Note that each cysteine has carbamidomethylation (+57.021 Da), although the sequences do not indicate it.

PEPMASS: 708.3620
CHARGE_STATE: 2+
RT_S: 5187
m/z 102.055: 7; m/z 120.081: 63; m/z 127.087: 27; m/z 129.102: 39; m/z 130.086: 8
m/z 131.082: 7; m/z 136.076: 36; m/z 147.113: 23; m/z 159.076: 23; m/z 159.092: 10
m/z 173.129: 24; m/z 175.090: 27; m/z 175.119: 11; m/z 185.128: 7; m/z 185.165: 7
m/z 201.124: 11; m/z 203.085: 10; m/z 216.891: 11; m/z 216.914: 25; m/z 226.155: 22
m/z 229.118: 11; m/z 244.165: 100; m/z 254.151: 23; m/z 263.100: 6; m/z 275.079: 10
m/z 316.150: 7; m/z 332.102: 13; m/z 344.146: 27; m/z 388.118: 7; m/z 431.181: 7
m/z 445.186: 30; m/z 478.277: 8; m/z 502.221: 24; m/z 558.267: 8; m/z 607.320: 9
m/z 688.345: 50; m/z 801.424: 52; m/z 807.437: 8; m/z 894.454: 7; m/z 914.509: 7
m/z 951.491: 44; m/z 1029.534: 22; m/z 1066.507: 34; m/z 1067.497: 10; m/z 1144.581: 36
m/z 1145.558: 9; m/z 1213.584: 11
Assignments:
147.113  y1+
244.165  y2+
688.345  y6+
801.424  y7+
914.509  y8+
1029.534  y9+
1144.581  y10+
159.076  b2+
502.221  b5+
129.102  y1-H2O+
130.086  y1-NH3+
226.155  y2-H2O+
254.151  b3-H2O+
131.082  a2+
316.150  internal SLD
332.102  internal NCG
344.146  internal LDD
445.186  internal INCG
Peptide call: ASLDDIINCGIPK [very strong, 99%]
Theoretical neutral mass: 1414.7126 Da
Error: -2.2 ppm
Bonds covered: 8 of 12
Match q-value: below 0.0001
Protein match: UvrABC system protein C (uvrC, Q8CWX4)
Location: 566-578
Observed mass: 1414.709 Da
Order not shown by the fragments: A1-S2, N8-I11

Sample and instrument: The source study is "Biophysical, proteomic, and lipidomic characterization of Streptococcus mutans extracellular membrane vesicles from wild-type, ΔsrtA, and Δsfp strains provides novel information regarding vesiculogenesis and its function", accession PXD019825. The specimen is from Streptococcus mutans serotype C. Experimental condition: material: cytoplasmic membrane; medium: Terleckyj defined medium; genotype: srtA deletion. Protein cleavage by trypsin. Instrument for these spectra: Q Exactive HF.